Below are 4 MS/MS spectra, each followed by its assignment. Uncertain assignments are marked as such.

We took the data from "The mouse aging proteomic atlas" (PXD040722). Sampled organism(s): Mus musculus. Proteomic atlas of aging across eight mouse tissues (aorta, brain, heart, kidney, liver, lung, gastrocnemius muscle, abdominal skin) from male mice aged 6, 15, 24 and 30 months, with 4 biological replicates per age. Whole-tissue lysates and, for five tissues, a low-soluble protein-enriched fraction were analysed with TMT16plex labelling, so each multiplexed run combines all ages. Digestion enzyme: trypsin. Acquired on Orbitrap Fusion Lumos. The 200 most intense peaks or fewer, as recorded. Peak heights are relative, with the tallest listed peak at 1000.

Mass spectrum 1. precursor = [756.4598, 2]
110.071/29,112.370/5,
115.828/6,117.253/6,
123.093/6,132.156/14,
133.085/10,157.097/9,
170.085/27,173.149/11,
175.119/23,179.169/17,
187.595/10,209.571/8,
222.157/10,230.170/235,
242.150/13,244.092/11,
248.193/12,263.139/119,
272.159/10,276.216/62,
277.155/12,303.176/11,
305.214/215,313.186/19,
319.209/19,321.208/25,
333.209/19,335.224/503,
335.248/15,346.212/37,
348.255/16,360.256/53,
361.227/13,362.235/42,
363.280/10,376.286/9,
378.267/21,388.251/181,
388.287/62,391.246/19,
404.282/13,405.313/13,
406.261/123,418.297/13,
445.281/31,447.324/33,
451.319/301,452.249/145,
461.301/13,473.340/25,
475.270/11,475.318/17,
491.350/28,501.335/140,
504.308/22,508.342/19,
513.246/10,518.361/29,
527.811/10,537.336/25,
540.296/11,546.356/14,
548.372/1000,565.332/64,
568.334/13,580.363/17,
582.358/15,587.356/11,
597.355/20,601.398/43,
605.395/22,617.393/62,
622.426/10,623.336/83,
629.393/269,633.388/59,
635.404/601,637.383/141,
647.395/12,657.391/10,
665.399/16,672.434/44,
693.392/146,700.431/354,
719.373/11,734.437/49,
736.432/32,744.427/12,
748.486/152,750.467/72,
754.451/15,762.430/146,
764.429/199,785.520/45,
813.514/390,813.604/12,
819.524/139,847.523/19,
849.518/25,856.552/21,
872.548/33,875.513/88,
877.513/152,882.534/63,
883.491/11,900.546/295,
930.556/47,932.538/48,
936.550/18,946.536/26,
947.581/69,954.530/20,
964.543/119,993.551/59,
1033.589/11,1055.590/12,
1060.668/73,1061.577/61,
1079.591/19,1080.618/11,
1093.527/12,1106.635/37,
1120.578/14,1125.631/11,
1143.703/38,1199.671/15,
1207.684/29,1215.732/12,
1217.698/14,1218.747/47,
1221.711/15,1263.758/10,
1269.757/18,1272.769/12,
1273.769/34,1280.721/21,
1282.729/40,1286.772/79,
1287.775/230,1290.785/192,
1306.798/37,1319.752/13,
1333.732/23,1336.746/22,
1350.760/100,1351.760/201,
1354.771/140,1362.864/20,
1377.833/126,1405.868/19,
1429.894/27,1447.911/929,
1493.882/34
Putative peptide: [TMTpro]-M[Oxidation]LQAISPK[TMTpro] (confidence 0.80) / [TMTpro]-M[Oxidation]LQALSPK[TMTpro] (confidence 0.15)
I/L variants: identical fragment masses.
Precursor neutral mass: 1510.905 Da
Matched peaks (first sequence):
m/z 451.319: y1
m/z 548.372: y2
m/z 635.404: y3
m/z 748.486: y4
m/z 819.524: y5
m/z 947.581: y6
m/z 1060.668: y7
m/z 452.249: b1
m/z 565.332: b2
m/z 693.392: b3
m/z 764.429: b4
m/z 877.513: b5
m/z 964.543: b6
m/z 617.393: y3-H2O
m/z 930.556: y6-NH3
m/z 501.335: b2-CH4SO
m/z 629.393: b3-CH4SO
m/z 700.431: b4-CH4SO
m/z 813.514: b5-CH4SO
m/z 900.546: b6-CH4SO
m/z 946.536: b6-H2O
m/z 537.336: a2
m/z 665.399: a3
m/z 736.432: a4
m/z 849.518: a5
m/z 936.550: a6
m/z 272.159: AIS internal
m/z 313.186: LQA internal
m/z 305.214: intact tag

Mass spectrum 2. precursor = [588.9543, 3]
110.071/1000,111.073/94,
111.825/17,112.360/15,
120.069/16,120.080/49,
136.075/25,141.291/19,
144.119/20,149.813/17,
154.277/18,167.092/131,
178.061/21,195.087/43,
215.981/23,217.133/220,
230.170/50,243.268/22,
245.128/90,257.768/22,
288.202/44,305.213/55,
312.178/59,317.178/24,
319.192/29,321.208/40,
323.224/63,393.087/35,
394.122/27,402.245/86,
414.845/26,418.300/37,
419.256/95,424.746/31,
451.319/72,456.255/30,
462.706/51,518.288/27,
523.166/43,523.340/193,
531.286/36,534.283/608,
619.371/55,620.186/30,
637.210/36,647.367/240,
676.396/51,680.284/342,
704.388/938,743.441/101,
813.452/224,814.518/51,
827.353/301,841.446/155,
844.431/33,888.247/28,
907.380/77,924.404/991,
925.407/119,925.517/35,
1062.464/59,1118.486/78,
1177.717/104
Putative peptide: [+304.2071]-NDLGHPFC[+45.9877]ENLR (confidence 0.90)
Species: Mus musculus; Precursor neutral mass: 1763.841 Da
Matched peaks:
m/z 288.202: y2
m/z 402.245: y3
m/z 531.286: y4
m/z 680.284: y5
m/z 827.353: y6
m/z 924.404: y7
m/z 462.706: y7^2
m/z 1118.486: y9
m/z 419.256: b1
m/z 534.283: b2
m/z 647.367: b3
m/z 704.388: b4
m/z 841.446: b5
m/z 907.380: y7-NH3
m/z 619.371: a3
m/z 676.396: a4
m/z 813.452: a5
m/z 167.092: GH-CO internal
m/z 195.087: GH internal
m/z 217.133: PF-CO internal
m/z 245.128: PF internal
m/z 393.087: C[+45.9877]EN internal
m/z 394.122: PFC[+45.9877] internal
m/z 523.166: PFC[+45.9877]E internal
m/z 637.210: PFC[+45.9877]EN internal
m/z 110.071: immonium H
m/z 120.080: immonium F
m/z 305.213: intact tag
m/z 111.073: immonium H M+1
m/z 925.407: y7 M+1

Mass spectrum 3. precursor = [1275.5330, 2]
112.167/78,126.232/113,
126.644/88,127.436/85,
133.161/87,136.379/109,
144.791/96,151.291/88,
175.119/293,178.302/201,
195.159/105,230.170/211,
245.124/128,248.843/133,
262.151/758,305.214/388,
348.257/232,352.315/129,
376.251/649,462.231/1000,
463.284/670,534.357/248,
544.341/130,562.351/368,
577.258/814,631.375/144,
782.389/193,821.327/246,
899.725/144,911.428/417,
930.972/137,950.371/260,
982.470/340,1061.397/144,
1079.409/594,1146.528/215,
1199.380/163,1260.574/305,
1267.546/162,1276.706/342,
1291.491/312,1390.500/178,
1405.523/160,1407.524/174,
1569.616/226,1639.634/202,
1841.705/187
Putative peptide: [+304.2071]-ASVC[+45.9877]AEAYNPDEEEDDAESR (confidence 0.90)
Species: Mus musculus; Precursor neutral mass: 2549.051 Da
Matched peaks:
m/z 175.119: y1
m/z 262.151: y2
m/z 462.231: y4
m/z 577.258: y5
m/z 821.327: y7
m/z 950.371: y8
m/z 1079.409: y9
m/z 1291.491: y11
m/z 1405.523: y12
m/z 1639.634: y14
m/z 376.251: b1
m/z 463.284: b2
m/z 562.351: b3
m/z 782.389: b5
m/z 911.428: b6
m/z 982.470: b7
m/z 245.124: y2-NH3
m/z 1061.397: y9-H2O
m/z 544.341: b3-H2O
m/z 348.257: a1
m/z 534.357: a3
m/z 305.214: intact tag

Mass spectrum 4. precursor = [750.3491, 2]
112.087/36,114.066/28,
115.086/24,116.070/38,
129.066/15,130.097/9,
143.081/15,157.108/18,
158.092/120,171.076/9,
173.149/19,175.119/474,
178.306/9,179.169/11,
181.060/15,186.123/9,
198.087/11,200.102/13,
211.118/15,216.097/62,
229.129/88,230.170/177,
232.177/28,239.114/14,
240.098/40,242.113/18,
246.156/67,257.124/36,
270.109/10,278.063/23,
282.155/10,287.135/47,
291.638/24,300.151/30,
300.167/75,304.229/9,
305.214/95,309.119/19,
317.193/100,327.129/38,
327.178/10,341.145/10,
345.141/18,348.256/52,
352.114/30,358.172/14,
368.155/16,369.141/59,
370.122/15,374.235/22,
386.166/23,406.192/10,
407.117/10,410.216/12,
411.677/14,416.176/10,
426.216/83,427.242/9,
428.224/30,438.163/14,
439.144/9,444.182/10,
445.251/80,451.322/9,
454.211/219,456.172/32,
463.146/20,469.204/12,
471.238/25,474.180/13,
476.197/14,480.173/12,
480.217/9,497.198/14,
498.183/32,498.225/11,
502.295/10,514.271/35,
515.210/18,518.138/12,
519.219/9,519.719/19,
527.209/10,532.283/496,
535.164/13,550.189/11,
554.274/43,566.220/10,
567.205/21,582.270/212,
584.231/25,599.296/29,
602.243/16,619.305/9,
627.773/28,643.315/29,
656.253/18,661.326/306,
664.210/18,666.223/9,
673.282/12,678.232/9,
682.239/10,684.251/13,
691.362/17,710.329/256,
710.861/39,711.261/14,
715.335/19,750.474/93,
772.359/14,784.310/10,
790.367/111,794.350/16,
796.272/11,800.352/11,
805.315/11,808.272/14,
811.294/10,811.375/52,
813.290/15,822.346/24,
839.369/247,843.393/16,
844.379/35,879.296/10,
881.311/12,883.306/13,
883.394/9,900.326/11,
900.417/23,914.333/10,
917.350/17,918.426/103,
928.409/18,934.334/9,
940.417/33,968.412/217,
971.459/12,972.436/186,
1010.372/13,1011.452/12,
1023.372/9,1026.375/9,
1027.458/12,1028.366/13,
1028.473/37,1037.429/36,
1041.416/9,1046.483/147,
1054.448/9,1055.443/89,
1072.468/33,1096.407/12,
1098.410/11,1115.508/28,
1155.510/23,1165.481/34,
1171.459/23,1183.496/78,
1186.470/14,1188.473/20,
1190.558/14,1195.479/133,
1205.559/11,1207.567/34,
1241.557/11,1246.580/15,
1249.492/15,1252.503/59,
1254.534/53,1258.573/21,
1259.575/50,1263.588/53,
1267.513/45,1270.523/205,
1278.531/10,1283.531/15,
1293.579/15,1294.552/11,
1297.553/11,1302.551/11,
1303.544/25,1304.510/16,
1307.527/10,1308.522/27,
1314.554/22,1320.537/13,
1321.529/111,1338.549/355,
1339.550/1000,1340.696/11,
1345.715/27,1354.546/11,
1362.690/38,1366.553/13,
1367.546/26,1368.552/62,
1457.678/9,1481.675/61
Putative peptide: [+304.2071]-C[+45.9877]QQEESQAAR (confidence 0.90)
Precursor neutral mass: 1498.684 Da
Matched peaks:
m/z 175.119: y1
m/z 246.156: y2
m/z 317.193: y3
m/z 445.251: y4
m/z 532.283: y5
m/z 661.326: y6
m/z 790.367: y7
m/z 918.426: y8
m/z 1046.483: y9
m/z 454.211: b1
m/z 582.270: b2
m/z 710.329: b3
m/z 839.369: b4
m/z 968.412: b5
m/z 1055.443: b6
m/z 1183.496: b7
m/z 1254.534: b8
m/z 157.108: y1-H2O
m/z 158.092: y1-NH3
m/z 229.129: y2-NH3
m/z 300.167: y3-NH3
m/z 427.242: y4-H2O
m/z 428.224: y4-NH3
m/z 514.271: y5-H2O
m/z 643.315: y6-H2O
m/z 772.359: y7-H2O
m/z 900.417: y8-H2O
m/z 1028.473: y9-H2O
m/z 822.346: b4-NH3
m/z 1037.429: b6-H2O
m/z 426.216: a1
m/z 554.274: a2
m/z 811.375: a4
m/z 940.417: a5
m/z 1155.510: a7
m/z 115.086: AA-CO internal
m/z 143.081: AA internal
m/z 198.087: SQ-H2O internal
m/z 200.102: QA internal
m/z 216.097: SQ internal
m/z 257.124: QQ internal
m/z 287.135: SQA internal
m/z 327.129: ESQ-H2O internal
m/z 345.141: ESQ internal
m/z 358.172: SQAA internal
m/z 368.155: QQE-H2O internal
m/z 386.166: QQE internal
m/z 416.176: ESQA internal
m/z 474.180: QEES internal
m/z 515.210: QQEE internal
m/z 112.087: immonium R-NH3
m/z 305.214: intact tag